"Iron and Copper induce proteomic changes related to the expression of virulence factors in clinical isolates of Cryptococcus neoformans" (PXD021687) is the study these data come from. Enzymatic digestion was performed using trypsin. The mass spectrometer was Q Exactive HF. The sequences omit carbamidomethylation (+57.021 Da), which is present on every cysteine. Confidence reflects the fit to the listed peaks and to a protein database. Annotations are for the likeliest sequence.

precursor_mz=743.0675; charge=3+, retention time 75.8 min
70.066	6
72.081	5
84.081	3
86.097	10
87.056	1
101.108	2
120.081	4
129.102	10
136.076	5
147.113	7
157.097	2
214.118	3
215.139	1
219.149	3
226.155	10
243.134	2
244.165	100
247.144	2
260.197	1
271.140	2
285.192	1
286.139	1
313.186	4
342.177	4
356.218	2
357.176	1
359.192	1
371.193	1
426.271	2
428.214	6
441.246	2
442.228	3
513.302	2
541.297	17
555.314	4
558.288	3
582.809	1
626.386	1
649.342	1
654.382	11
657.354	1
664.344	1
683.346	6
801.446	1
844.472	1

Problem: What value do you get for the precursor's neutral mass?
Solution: Neutral mass = 3 × (m/z − 1.00728) = 2226.181 Da.

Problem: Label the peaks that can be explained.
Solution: {"y2": 244.17, "a2": 129.10, "L/I immonium": 86.10, "y2-H2O": 226.16, "y1": 147.11, "P immonium": 70.07, "Y immonium": 136.08, "V immonium": 72.08, "b4": 342.18, "F immonium": 120.08, "K-NH3 immonium": 84.08, "VN internal": 214.12, "b2": 157.10, "b3": 271.14, "b5": 441.25, "K immonium": 101.11, "y3": 359.19, "N immonium": 87.06, "b12(2+)": 582.81, "b7": 649.34, "b13(2+)": 664.34, "y7": 801.45}

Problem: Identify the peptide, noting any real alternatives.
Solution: GVNAVAHLASPFYVTNVKDPK [almost certain]

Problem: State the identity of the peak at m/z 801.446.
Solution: mz=801.446; ion=y7; description=the last 7 residues (TNVKDPK), charge 1+

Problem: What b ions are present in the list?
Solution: b2, b3, b4, b5, b7, b12 and b13.

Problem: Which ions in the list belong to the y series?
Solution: y1, y2, y3 and y7.